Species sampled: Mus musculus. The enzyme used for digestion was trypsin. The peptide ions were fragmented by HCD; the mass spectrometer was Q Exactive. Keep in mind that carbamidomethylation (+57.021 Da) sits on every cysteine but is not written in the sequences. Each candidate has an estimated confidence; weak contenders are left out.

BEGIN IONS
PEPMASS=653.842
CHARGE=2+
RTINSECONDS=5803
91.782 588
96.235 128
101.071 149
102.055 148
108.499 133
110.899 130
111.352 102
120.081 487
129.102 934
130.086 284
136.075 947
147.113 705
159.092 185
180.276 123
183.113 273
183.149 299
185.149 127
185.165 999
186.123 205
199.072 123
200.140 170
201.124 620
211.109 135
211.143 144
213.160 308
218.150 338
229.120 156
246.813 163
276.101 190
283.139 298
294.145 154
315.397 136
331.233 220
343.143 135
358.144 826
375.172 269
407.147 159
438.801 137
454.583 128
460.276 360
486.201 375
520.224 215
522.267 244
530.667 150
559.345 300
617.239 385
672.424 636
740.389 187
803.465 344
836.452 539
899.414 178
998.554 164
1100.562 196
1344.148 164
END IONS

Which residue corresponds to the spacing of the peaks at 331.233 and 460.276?
Observed difference: 129.043. Matching residue: glutamate (E). Residue mass: 129.043.

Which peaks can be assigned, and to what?
147.11 is y1, 218.15 is y2, 331.23 is y3, 460.28 is y4, 559.35 is y5, 672.42 is y6, 803.47 is y7, 229.12 is b2, 129.10 is y1-H2O, 130.09 is y1-NH3, 200.14 is y2-H2O, 211.11 is b2-H2O, 358.14 is b3-H2O, 486.20 is b4-H2O, 617.24 is b5-H2O, 102.06 is a1, 201.12 is a2, 375.17 is internal VM[+15.9949]Q, 520.22 is internal M[+15.9949]QML, 101.07 is Q immonium

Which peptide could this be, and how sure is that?
EVM[+15.9949]QMLVELAK
ID confidence: 0.99